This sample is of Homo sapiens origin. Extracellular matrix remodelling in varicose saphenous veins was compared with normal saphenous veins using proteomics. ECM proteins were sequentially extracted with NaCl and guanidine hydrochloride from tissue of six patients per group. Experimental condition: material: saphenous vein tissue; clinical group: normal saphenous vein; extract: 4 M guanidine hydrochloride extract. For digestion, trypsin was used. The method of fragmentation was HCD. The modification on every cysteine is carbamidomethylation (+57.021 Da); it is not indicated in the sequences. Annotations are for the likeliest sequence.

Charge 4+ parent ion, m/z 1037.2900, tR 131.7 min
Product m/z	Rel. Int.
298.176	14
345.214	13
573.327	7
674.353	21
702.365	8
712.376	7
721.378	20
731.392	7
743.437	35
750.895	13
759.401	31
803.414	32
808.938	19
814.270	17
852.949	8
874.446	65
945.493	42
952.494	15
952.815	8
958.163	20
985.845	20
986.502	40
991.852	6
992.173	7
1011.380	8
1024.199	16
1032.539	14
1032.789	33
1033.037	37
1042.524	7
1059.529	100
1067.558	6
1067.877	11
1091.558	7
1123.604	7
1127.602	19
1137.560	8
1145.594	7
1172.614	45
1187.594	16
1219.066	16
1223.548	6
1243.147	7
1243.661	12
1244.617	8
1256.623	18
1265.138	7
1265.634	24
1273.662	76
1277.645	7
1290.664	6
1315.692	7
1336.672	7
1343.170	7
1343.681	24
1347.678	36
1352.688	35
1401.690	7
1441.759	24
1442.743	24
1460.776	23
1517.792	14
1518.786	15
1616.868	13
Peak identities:
b3-H2O+: 298.18
y3+: 345.21
y5+: 573.33
b13++: 674.35
y6+: 702.37
y14-H2O++: 712.38
y14++: 721.38
b7+: 743.44
b15-NH3++: 750.90
b15++: 759.40
y7+: 803.41
b16++: 808.94
y8+: 874.45
y9+: 945.49
y28+++: 952.49
b28+++: 958.16
b29+++: 991.85
precursor-H2O++++: 1032.54
precursor-NH3++++: 1032.79
precursor-NH3++++ isotope: 1033.04
y10-NH3+: 1042.52
y10+: 1059.53
b31+++: 1067.56
b22++: 1123.60
b11+: 1127.60
y11+: 1172.61
b24-H2O++: 1243.15
y36+++: 1243.66
y12-NH3+: 1256.62
y24++: 1265.14
y24++ isotope: 1265.63
y12+: 1273.66
b12+: 1290.66
y26++: 1343.17
b26-H2O++: 1343.68
b13+: 1347.68
b26++: 1352.69
y14+: 1441.76
b14-H2O+: 1442.74
b14+: 1460.78
b15+: 1517.79
b15+ isotope: 1518.79
b16+: 1616.87
What it could be:
1. TTLTGLRPGTEYGIGVSAVKEDKESNPATINAATELDTPK isolated at M+1 | 0.90
Chemical formula: C178H294N48O65 | Calculated monoisotopic mass: 4144.1176 Da | Cleavages seen: 19 of 39 | Residues whose order the peaks leave open: T1-T4, G5-R7, P8-E11, S17-D22, K23-N26, P27-A28, L36-D37, T38-K40